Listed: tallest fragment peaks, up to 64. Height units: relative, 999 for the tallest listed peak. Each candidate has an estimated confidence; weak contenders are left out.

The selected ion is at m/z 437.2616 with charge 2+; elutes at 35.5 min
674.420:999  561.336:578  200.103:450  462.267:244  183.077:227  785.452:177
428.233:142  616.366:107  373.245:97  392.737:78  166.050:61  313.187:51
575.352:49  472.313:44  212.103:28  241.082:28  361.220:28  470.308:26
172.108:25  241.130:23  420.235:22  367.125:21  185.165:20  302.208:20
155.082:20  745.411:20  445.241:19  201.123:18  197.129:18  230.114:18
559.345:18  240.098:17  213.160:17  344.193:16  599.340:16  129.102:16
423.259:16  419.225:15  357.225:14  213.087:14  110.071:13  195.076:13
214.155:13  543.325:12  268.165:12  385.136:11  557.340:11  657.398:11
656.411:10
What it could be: {"AQIVTRSV": "confident, 99%"}
Chemical formula: C37H68N12O12 | Mass error: +0.8 ppm | Explained intensity: 77% | Cleavages seen: 4 of 7 | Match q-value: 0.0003 | Source protein: TOX high mobility group box family member 4 (TOX4, O94842) | Location: 416-423 | Organism: Homo sapiens | Neutral mass: 872.509 Da
Assignments: {"172.108": "a2", "183.077": "b2-NH3", "185.165": "int. IV-CO", "200.103": "b2", "201.123": "int. VT", "213.160": "int. IV", "313.187": "b3", "344.193": "y3-NH3", "357.225": "int. VTR", "361.220": "y3", "392.737": "y7-H2O 2+", "445.241": "y4-NH3", "462.267": "y4", "470.308": "int. IVTR", "543.325": "y5-H2O", "561.336": "y5", "656.411": "y6-H2O", "657.398": "y6-NH3", "674.420": "y6", "785.452": "y7-NH3"}

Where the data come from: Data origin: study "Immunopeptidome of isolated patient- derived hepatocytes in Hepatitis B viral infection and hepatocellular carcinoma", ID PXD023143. Source species: Homo sapiens. Recorded for this sample: extract: HLA-I bound peptides (immunoprecipitation). Undigested sample; no protease applied. Fragmentation by HCD; spectra measured on Orbitrap Fusion Lumos.